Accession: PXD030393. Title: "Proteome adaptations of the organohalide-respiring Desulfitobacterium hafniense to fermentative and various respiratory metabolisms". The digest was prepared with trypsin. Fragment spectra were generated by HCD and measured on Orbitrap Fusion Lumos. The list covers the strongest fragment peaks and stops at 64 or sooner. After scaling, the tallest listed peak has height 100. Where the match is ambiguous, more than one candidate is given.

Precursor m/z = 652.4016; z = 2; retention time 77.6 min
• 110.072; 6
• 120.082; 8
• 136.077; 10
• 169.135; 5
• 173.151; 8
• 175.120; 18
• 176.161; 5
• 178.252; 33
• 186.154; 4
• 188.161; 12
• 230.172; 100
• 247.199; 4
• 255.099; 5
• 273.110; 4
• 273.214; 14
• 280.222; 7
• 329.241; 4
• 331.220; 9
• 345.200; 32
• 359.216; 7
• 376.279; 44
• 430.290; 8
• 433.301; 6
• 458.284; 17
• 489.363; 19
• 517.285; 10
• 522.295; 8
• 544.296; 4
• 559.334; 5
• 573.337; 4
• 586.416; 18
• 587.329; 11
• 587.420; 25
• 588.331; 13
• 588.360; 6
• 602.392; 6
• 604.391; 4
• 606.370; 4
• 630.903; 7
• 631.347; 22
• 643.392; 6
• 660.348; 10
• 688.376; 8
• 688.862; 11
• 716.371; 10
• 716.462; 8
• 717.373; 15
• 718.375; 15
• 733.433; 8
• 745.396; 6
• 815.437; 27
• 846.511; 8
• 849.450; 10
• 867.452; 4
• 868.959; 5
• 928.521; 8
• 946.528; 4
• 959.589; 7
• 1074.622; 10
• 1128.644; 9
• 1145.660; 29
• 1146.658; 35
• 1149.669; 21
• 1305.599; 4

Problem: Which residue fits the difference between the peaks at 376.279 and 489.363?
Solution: For a gap of 113.084, the match is leucine or isoleucine (L/I), with residue mass 113.084.

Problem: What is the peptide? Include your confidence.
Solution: (tmt)-DLEDLLK(tmt)
Est. probability: 0.90

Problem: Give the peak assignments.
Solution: 230.17 (cleaved tag); 345.20 (b1+); 376.28 (y1+); 430.29 (a2+); 458.28 (b2+); 489.36 (y2+); 559.33 (a3+); 587.33 (b3+); 643.39 (parent-H2O++); 815.44 (b5+); 846.51 (y5+); 928.52 (b6+)

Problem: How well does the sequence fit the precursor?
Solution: That is an error of +6.6 ppm, since the calculated m/z is 652.3973.

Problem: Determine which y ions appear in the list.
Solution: y1, y2 and y5.

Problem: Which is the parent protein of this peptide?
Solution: Hydroxylamine reductase (hcp, B8FWP2), residues 247 to 253; it is shared, with other genes numbering 1.

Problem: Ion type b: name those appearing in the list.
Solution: b1, b2, b3, b5 and b6.